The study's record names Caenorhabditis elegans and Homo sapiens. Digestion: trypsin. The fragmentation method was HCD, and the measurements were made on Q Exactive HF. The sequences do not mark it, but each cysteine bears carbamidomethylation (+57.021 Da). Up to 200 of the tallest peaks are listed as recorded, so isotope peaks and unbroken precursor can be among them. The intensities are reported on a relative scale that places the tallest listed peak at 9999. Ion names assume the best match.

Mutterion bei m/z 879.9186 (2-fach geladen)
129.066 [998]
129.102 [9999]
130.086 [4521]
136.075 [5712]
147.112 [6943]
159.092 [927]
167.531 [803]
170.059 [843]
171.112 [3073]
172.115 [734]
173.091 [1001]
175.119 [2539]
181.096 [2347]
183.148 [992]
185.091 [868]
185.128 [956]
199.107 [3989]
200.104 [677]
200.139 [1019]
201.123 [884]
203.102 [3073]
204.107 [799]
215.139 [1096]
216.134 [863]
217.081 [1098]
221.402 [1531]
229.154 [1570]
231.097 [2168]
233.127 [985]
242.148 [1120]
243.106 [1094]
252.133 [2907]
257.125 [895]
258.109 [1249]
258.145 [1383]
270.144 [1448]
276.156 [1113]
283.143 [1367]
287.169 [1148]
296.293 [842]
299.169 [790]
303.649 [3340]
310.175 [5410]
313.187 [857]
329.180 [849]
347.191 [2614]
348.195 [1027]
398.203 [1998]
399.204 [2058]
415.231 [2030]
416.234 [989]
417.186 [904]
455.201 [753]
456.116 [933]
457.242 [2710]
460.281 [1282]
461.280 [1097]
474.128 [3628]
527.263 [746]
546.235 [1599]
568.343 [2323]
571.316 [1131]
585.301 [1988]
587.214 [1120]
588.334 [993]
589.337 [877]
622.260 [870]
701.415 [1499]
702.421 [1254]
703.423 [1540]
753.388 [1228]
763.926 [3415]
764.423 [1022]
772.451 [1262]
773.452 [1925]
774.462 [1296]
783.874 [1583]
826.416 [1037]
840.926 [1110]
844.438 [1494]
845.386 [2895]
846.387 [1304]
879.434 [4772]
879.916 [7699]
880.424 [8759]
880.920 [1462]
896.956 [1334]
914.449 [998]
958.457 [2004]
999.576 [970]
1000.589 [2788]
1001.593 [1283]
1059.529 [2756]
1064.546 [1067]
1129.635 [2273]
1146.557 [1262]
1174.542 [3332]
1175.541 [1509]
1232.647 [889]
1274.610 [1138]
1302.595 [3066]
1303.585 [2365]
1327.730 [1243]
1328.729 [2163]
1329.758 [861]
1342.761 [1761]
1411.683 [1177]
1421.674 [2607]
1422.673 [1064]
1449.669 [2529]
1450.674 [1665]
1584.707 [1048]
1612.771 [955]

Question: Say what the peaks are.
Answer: y1-H2O = 129.102, y1-NH3 = 130.086, immonium Y = 136.075, y1 = 147.112, y2 = 310.175, b3 = 417.186, y3 = 457.242, b4 = 546.235, y4 = 585.301, b7 = 845.386, b7 13C = 846.387, prec^2+ = 879.916, prec^2+ 13C = 880.424, prec^2+ 13C2 = 880.920, y7 = 914.449, b8 = 958.457, b10 = 1174.542, b10 13C = 1175.541, b11 = 1302.595, a12 = 1421.674, a12 13C = 1422.673, b12 = 1449.669, b12 13C = 1450.674

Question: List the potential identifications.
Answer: MREELGELSEQFYK, 99%

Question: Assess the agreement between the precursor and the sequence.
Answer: Theoretical m/z = 879.9220, thus error = -3.9 ppm.

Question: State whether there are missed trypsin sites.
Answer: 1, C-terminal to R2.

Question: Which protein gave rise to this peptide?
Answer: Lon protease homolog 2, peroxisomal (LONP2, Q86WA8, Homo sapiens), residues 139 to 152.

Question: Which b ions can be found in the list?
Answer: b3, b4, b7, b8, b10, b11 and b12.